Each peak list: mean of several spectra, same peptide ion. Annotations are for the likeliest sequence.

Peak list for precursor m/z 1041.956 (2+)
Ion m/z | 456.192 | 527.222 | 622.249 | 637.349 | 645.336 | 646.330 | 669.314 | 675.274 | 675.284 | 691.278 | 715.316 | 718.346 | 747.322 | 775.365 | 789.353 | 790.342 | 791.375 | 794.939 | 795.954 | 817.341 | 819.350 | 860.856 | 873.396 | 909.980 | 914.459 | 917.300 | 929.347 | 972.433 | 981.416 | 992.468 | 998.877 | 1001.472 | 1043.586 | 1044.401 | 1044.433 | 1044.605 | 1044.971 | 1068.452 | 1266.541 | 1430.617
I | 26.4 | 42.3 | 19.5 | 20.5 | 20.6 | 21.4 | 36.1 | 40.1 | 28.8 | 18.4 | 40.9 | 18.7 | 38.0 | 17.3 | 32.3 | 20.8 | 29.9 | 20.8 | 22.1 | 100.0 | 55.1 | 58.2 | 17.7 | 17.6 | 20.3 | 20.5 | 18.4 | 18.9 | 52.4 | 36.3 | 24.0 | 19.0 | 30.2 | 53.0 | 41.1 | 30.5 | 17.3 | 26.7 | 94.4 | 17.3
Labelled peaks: 817.34 b7 | 1266.54 y12 | 860.86 y15^2 | 981.42 y9 | 715.32 y13^2 | 747.32 y7 | 789.35 a7 | 1068.45 y10
Possible sequences:
  AAGYYQYPTSYAGAADEER (probable)
Order not shown by the fragments: A1-Y4, Y5-Q6, P8-T9, Y11-A12, G13-R19

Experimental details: Taxon: Zea mays. Fragmentation technique: CID.